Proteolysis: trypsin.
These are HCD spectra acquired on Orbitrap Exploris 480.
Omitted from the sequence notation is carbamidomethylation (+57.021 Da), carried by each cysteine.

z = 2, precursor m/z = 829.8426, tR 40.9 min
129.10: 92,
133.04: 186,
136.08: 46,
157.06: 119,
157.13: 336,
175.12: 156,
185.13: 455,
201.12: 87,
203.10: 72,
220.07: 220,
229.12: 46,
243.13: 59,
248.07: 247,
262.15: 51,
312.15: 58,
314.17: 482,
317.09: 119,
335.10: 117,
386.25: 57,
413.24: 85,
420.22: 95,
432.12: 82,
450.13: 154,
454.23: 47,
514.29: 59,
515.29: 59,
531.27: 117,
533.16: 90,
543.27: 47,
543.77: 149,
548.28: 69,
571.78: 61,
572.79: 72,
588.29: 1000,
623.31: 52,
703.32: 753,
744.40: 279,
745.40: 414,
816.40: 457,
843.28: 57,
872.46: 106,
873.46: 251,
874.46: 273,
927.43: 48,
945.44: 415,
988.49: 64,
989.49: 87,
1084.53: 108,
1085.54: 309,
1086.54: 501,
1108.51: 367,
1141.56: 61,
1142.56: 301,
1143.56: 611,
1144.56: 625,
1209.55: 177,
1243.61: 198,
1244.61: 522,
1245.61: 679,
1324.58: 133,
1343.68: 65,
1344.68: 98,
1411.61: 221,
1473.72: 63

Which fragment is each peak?
y1 = 175.12 | y4 = 531.27 | y5 = 588.29 | y6 = 703.32 | y7 = 816.40 | y8 = 945.44 | y9 = 1108.51 | y10 = 1209.55 | y11 = 1324.58 | y12 = 1411.61 | b2 = 248.07 | b3 = 335.10 | b4 = 450.13 | b7 = 843.28 | y8-H2O = 927.43 | b3-H2O = 317.09 | b4-H2O = 432.12 | b5-H2O = 533.16 | a1 = 133.04 | a2 = 220.07 | imm(Y) = 136.08

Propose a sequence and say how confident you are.
CSSDTYEIN[Deamidated]GPCVR
Estimated confidence: 0.99

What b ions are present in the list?
b2, b3, b4 and b7.

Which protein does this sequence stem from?
TPX2 central domain-containing protein (HID58_050296, A0ABQ8A5R5, Brassica napus), residues 579 to 592; it is shared, with other genes numbering 4.

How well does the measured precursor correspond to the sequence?
Error -0.3 ppm vs. calculated m/z 829.8429.